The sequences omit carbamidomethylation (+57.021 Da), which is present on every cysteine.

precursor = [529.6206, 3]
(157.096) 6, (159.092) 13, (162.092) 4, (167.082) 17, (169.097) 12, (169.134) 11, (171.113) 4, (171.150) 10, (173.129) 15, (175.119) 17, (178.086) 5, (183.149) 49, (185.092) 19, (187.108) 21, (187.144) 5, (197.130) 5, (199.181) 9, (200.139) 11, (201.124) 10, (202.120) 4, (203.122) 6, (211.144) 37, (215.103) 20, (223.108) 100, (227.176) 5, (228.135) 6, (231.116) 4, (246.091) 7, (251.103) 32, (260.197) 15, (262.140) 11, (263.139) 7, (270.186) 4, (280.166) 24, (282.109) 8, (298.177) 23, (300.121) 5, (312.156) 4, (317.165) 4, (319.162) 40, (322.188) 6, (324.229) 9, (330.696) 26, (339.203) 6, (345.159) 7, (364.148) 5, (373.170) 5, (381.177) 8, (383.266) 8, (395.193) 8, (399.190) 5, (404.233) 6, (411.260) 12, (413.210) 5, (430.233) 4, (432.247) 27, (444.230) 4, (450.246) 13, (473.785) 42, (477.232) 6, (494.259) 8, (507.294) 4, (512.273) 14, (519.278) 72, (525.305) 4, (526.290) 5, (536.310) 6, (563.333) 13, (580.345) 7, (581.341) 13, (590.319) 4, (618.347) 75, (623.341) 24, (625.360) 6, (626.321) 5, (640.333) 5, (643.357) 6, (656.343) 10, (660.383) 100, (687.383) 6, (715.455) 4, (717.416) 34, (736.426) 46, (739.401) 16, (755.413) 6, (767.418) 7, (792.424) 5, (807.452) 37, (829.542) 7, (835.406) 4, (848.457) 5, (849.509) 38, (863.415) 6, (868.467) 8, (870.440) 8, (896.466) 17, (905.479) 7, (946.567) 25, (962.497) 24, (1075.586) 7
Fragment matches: 262.140 [y2 +DK], 319.162 [y3 +G], 432.247 [y4 +I], 519.278 [y5 +S], 618.347 [y6 +V], 717.416 [y7 +V], 848.457 [y8 +M], 905.479 [y9 +G], 962.497 [y10 +G], 1075.586 [y11 +I], 215.103 [b2 +VD], 312.156 [b3 +P], 399.190 [b4 +S], 512.273 [b5 +L], 625.360 [b6 +I], 739.401 [b8 +GG], 870.440 [b9 +M], 381.177 [b4-18], 494.259 [b5-18], 187.108 [a2], 228.135 [internal IGG], 246.091 [internal GGM], 280.166 [internal PSL-18], 282.109 [internal DPS-18], 298.177 [internal PSL], 300.121 [internal DPS], 345.159 [internal GGMV], 373.170 [internal SIGD], 411.260 [internal PSLI], 525.305 [internal PSLIGG]
Likeliest peptide: VDPSLIGGMVVSIGDK
ID confidence: 99%
Modifications: none | Formula: C69H119N17O23S | Precursor mass error: +0.9 ppm | Bonds covered: 13 of 15 | Protein match: Oligomycin sensitivity conferral protein (733114, Q1HPX3) | Residues: 173-188 | Precursor neutral mass: 1585.840 Da | Residues whose order the peaks leave open: V1-D2, D15-K16
Likely co-fragmented peptide: IPLISFELK/2 at m/z 530.33, with 211.144 [b2], 260.197 [y2], 324.229 [b3], 536.310 [y4], 623.341 [y5], 736.426 [y6], 849.509 [y7], 946.567 [y8]

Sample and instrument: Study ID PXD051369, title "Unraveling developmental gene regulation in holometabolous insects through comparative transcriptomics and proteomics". Organism(s): Bombyx mori. Experimental condition: material: whole animal; time: egg, freshly laid (white); stage: egg. Enzyme used for proteolysis: trypsin. These are HCD spectra acquired on Orbitrap Exploris 480.